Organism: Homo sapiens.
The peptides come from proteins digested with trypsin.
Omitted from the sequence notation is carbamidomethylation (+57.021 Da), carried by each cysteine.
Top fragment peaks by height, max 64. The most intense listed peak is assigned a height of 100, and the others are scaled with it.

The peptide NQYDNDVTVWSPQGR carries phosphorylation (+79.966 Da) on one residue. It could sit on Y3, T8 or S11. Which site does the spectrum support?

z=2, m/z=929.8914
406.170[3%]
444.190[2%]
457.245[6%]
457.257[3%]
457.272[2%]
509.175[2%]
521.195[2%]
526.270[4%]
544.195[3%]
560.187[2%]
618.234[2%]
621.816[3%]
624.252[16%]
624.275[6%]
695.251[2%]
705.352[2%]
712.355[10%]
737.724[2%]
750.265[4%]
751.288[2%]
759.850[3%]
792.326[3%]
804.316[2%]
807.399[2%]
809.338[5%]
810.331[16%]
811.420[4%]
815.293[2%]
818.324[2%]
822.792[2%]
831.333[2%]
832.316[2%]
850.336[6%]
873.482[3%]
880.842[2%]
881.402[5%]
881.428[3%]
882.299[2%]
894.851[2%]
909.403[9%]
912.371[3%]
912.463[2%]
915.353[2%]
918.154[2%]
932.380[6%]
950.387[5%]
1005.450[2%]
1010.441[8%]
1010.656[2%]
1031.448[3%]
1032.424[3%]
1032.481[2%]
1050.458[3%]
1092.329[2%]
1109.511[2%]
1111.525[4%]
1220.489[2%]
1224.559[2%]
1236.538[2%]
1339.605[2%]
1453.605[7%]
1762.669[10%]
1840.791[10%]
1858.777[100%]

The location is S11: NQYDNDVTVWS(ph)PQGR. A modification at S11 accounts for y5 at 624.252, y6 at 810.331 and y7 at 909.403, whereas one at T8 does not. The site that agrees with y5 at 624.252, y6 at 810.331 and y7 at 909.403 is S11 and not Y3.

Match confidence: 99%
Fragment annotation: 406.170 = b3 | 457.257 = y4 | 521.195 = b4 | 526.270 = y5-H3PO4 | 624.252 = y5 | 712.355 = y6-H3PO4 | 750.265 = b6 | 759.850 = y13-H3PO4++ | 792.326 = y6-H2O | 810.331 = y6 | 811.420 = y7-H3PO4 | 831.333 = b7-H2O | 832.316 = b7-NH3 | 909.403 = y7 | 912.463 = y8-H3PO4 | 932.380 = b8-H2O | 950.387 = b8 | 1010.441 = y8 | 1031.448 = b9-H2O | 1032.424 = b9-NH3 | 1109.511 = y9 | 1224.559 = y10 | 1453.605 = y12 | 1858.777 = precursor